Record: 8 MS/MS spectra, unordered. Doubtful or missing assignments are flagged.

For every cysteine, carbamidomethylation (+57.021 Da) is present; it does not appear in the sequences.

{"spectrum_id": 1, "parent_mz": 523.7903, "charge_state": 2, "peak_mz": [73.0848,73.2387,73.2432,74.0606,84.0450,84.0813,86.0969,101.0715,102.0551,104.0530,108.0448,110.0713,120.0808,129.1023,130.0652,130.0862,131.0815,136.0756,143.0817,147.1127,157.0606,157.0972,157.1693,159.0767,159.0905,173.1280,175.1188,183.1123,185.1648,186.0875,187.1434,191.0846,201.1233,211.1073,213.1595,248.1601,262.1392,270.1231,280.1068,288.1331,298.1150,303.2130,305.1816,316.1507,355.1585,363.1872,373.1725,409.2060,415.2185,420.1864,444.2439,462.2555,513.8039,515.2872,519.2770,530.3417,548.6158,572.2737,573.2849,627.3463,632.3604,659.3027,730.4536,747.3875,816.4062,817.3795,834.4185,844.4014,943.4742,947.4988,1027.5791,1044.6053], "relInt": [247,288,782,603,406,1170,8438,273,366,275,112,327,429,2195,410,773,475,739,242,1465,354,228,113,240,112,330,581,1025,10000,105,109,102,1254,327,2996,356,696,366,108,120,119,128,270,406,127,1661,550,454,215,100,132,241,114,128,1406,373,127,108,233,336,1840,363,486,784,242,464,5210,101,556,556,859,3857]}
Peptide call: VLSDIGVTDK (confidence 99%)
Modified residues: none | Chemical formula: C45H79N11O17 | Theoretical neutral mass: 1045.5655 Da | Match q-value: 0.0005
Peak identities: 147.1127 is y1, 262.1392 is y2, 363.1872 is y3, 462.2555 is y4, 519.2770 is y5, 632.3604 is y6, 747.3875 is y7, 834.4185 is y8, 947.4988 is y9, 213.1595 is b2, 415.2185 is b4, 129.1023 is y1-H2O, 130.0862 is y1-NH3, 444.2439 is y4-H2O, 816.4062 is y8-H2O, 185.1648 is a2, 157.0972 is internal GV, 173.1280 is internal LS-CO, 183.1123 is internal LS-H2O, 201.1233 is internal LS, 316.1507 is internal LSD, 373.1725 is internal SDIG, 74.0606 is T immonium, 84.0813 is K-NH3 immonium, 86.0969 is L/I immonium

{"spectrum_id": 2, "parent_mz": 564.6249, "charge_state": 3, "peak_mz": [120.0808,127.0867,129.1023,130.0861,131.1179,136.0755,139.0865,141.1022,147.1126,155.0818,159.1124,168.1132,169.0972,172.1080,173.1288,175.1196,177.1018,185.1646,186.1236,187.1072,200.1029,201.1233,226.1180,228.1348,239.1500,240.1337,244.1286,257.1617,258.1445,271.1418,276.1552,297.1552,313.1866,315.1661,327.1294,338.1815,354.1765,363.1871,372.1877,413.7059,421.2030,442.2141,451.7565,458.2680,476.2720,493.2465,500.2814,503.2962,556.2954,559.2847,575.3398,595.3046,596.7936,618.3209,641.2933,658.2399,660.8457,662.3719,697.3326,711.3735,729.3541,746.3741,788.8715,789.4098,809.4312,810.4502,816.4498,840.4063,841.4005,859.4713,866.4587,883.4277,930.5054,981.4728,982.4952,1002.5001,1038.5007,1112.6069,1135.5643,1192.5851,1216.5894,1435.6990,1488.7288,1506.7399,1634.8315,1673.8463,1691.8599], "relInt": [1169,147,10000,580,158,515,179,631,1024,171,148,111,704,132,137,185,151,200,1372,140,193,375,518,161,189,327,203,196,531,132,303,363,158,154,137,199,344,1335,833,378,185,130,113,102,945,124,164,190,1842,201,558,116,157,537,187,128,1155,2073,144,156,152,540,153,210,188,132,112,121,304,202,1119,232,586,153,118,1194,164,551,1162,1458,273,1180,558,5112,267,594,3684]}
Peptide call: GKADKGPGDGFSVLSEK (confidence 99%)
Modified residues: none | Chemical formula: C73H118N20O26 | Theoretical neutral mass: 1690.8526 Da | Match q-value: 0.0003
Peak identities: 147.1126 is y1, 276.1552 is y2, 363.1871 is y3, 476.2720 is y4, 575.3398 is y5, 662.3719 is y6, 809.4312 is y7, 866.4587 is y8, 1038.5007 is y10, 1135.5643 is y11, 1192.5851 is y12, 596.7936 is y12++, 660.8457 is y13++, 1435.6990 is y14, 1506.7399 is y15, 1634.8315 is y16, 186.1236 is b2, 257.1617 is b3, 372.1877 is b4, 500.2814 is b5, 711.3735 is b8, 413.7059 is b9++, 883.4277 is b10, 442.2141 is b10++, 1216.5894 is b13, 129.1023 is y1-H2O, 130.0861 is y1-NH3, 258.1445 is y2-H2O, 559.2847 is y11-H2O++, 1488.7288 is y15-H2O, 168.1132 is b2-H2O, 169.0972 is b2-NH3, 239.1500 is b3-H2O, 240.1337 is b3-NH3, 120.0808 is b3-H2O++, 354.1765 is b4-H2O, 1691.8599 is precursor, 127.0867 is internal GP-CO, 155.0818 is internal GP, 159.1124 is internal SV-CO, 173.1288 is internal LS-CO, 187.1072 is internal SV, 201.1233 is internal LS, 244.1286 is internal DK, 315.1661 is internal KAD, 327.1294 is internal GPGD

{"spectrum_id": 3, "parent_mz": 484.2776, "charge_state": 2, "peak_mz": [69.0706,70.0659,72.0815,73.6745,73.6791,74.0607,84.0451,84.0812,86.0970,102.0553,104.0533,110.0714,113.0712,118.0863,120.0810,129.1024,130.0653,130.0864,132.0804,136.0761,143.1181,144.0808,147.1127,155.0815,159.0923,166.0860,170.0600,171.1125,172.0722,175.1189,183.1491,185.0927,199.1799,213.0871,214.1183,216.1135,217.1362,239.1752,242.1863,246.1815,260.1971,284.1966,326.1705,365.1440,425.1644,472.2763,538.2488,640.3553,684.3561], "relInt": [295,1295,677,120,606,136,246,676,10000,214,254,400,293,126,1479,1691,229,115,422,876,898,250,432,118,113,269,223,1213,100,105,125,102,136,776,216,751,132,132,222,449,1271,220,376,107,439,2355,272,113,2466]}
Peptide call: GLIPDPDLK (confidence 98%)
Modified residues: none | Chemical formula: C44H74N10O14 | Theoretical neutral mass: 966.5386 Da | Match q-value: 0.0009
Peak identities: 147.1127 is y1, 260.1971 is y2, 472.2763 is y4, 684.3561 is y6, 171.1125 is b2, 284.1966 is b3, 129.1024 is y1-H2O, 130.0864 is y1-NH3, 242.1863 is y2-H2O, 143.1181 is a2, 185.0927 is internal PD-CO, 213.0871 is internal PD, 326.1705 is internal IPD, 425.1644 is internal PDPD, 538.2488 is internal PDPDL, 70.0659 is P immonium, 84.0812 is K-NH3 immonium, 86.0970 is L/I immonium

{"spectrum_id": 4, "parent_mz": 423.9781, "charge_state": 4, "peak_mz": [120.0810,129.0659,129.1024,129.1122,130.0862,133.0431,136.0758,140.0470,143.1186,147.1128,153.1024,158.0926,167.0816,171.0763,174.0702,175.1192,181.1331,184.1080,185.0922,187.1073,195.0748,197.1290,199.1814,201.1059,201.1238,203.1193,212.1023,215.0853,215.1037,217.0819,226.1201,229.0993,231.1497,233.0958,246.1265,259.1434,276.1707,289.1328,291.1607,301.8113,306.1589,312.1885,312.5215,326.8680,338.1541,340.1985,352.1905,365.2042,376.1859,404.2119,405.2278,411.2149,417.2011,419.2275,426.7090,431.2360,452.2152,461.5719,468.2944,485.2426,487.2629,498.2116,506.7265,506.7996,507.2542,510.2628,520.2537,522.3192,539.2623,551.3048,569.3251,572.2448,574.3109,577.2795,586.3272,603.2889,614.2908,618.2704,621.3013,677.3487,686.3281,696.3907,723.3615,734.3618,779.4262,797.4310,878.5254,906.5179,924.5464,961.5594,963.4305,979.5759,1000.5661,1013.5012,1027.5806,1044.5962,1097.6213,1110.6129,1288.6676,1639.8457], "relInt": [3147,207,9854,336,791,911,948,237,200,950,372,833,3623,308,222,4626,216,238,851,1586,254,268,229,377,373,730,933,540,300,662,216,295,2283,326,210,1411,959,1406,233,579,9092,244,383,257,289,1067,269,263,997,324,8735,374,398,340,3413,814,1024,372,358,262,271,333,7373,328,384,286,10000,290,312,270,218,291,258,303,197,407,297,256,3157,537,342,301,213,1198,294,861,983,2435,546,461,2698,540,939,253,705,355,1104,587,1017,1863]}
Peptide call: KFPNKKPMTTDVMR (confidence 99%)
Modified residues: none | Chemical formula: C74H125N21O20S2 | Theoretical neutral mass: 1691.8851 Da | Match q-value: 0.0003
Peak identities: 175.1192 is y1, 306.1589 is y2, 405.2278 is y3, 203.1193 is y3++, 520.2537 is y4, 621.3013 is y5, 276.1707 is b2, 487.2629 is b4, 1288.6676 is b11, 158.0926 is y1-NH3, 289.1328 is y2-NH3, 603.2889 is y5-H2O, 259.1434 is b2-NH3, 340.1985 is internal PNK, 468.2944 is internal PNKK, 120.0810 is F immonium, 129.1122 is R immonium

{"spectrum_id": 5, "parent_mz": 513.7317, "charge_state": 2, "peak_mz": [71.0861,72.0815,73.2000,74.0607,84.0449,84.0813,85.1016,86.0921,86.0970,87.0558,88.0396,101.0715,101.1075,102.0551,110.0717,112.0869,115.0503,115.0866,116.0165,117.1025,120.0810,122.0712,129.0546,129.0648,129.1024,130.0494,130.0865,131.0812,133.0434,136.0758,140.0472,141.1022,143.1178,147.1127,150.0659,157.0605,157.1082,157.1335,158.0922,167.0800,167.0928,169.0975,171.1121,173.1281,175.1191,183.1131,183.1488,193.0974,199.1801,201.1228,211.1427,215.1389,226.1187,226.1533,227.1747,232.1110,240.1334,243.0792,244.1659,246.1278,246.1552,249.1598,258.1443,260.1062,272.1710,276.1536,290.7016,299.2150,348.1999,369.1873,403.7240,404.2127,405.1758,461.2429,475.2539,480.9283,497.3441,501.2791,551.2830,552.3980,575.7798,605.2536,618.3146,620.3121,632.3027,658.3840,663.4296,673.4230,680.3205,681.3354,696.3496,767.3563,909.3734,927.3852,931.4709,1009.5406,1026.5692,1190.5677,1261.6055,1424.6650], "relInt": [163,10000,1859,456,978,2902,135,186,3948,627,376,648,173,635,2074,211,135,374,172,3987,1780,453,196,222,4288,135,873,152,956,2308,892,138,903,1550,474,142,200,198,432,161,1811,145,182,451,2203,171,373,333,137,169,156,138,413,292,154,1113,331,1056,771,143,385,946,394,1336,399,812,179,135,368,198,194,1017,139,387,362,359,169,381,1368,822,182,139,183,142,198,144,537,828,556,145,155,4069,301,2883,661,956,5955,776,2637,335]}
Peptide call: VCSEFGAEK (confidence 99%)
Modified residues: only the fixed ones | Chemical formula: C43H67N11O16S | Theoretical neutral mass: 1025.4488 Da | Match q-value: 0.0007
Peak identities: 147.1127 is y1, 276.1536 is y2, 404.2127 is y4, 551.2830 is y5, 680.3205 is y6, 767.3563 is y7, 927.3852 is y8, 260.1062 is b2, 129.1024 is y1-H2O, 130.0865 is y1-NH3, 258.1443 is y2-H2O, 909.3734 is y8-H2O, 232.1110 is a2, 405.1758 is internal EFGA, 72.0815 is V immonium, 84.0449 is E-H2O immonium, 84.0813 is K-NH3 immonium, 101.1075 is K immonium, 102.0551 is E immonium, 120.0810 is F immonium, 133.0434 is C(cam) immonium

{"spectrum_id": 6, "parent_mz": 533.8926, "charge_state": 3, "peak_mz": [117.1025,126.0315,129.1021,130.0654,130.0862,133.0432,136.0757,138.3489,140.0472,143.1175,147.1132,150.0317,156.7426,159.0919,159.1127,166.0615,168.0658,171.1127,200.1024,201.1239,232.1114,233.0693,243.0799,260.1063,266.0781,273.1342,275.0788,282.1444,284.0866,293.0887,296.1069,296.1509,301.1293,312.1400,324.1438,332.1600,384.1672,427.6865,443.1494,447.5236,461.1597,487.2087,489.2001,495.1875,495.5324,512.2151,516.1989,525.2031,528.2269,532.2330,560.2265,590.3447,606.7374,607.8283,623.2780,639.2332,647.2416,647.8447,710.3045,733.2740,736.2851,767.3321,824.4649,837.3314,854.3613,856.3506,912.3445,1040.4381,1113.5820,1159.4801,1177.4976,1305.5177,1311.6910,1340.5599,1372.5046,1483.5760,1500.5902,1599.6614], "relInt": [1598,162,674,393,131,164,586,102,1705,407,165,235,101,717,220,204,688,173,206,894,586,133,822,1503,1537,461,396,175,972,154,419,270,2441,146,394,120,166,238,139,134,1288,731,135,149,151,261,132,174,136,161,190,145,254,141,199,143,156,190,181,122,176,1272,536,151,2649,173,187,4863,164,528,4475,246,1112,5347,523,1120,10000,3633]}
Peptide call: unknown

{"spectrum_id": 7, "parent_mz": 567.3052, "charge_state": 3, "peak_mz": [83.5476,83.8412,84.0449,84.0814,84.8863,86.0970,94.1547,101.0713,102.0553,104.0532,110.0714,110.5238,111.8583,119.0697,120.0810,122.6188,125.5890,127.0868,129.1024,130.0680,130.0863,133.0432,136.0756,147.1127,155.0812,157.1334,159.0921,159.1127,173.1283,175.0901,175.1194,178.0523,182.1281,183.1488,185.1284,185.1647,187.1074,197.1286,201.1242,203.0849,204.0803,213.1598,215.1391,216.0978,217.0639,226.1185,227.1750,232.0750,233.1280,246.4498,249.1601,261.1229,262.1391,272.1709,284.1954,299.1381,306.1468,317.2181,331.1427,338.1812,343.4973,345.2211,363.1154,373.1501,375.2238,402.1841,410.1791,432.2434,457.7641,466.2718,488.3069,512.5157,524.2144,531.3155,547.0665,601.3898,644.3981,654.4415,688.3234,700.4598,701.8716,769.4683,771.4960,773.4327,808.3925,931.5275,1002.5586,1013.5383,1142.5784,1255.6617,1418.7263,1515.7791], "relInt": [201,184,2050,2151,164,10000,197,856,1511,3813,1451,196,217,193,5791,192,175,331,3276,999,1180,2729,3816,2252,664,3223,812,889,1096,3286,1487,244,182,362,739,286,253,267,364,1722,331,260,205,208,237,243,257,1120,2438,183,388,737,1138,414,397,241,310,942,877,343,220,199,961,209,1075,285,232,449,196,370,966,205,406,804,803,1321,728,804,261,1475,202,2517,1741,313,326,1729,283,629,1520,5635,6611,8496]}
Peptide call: ALPYLEEDDRLLPR (confidence 99%)
Modified residues: none | Chemical formula: C76H122N20O24 | Theoretical neutral mass: 1698.8941 Da | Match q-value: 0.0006
Peak identities: 175.1194 is y1, 272.1709 is y2, 654.4415 is y5, 769.4683 is y6, 1013.5383 is y8, 1142.5784 is y9, 1255.6617 is y10, 1418.7263 is y11, 1515.7791 is y12, 185.1284 is b2, 157.1334 is a2, 227.1750 is internal LL, 233.1280 is internal PY-CO, 261.1229 is internal PY, 84.0449 is E-H2O immonium, 86.0970 is L/I immonium, 102.0553 is E immonium, 136.0756 is Y immonium

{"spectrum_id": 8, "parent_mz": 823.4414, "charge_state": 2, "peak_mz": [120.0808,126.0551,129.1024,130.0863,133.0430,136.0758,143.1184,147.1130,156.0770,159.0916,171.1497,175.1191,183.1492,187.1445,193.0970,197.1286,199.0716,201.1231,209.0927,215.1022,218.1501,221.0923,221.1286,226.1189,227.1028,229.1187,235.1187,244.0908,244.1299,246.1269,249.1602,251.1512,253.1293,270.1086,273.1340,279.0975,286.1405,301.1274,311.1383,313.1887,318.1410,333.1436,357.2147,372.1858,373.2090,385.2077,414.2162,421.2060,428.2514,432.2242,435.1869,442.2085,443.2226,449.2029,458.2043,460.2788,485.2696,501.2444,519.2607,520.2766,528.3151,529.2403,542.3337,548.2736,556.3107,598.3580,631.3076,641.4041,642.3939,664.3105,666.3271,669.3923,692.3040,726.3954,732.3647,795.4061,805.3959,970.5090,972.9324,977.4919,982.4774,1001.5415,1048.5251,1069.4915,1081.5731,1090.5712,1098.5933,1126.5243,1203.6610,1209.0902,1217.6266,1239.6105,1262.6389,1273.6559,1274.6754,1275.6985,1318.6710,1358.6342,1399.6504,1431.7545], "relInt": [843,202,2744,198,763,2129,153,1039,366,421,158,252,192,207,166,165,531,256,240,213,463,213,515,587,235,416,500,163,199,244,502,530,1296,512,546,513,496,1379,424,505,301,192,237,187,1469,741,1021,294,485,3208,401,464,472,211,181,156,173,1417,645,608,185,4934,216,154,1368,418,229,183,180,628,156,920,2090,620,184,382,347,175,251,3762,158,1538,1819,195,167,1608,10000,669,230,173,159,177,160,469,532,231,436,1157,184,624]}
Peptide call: DKGAAIIPFSGELEAK (confidence 99%)
Modified residues: none | Chemical formula: C74H120N18O24 | Theoretical neutral mass: 1644.8723 Da | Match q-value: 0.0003
Peak identities: 147.1130 is y1, 218.1501 is y2, 460.2788 is y4, 977.4919 is y9, 1090.5712 is y10, 1203.6610 is y11, 1274.6754 is y12, 244.1299 is b2, 372.1858 is b4, 443.2226 is b5, 556.3107 is b6, 669.3923 is b7, 129.1024 is y1-H2O, 130.0863 is y1-NH3, 201.1231 is y2-NH3, 226.1189 is b2-H2O, 227.1028 is b2-NH3, 520.2766 is b11-H2O++, 528.3151 is a6, 120.0808 is F immonium

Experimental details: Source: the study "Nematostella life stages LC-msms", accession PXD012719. Species sampled: Nematostella vectensis. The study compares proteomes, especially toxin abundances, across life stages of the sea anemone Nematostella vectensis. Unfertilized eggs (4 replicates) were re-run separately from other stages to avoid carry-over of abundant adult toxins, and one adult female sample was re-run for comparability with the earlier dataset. Eggs dejellied with cysteine; lysis in 8 M urea/ammonium bicarbonate, DTT/iodoacetamide, trypsin digestion, C18 StageTip desalting; nanoUHPLC 180-min gradient on 50 cm PepMap C18, Q Exactive Plus, data-dependent top-15 HCD. The protease here was trypsin. The peak lists were processed by MaxQuant, which moves fragments of known charge to their 1+ m/z.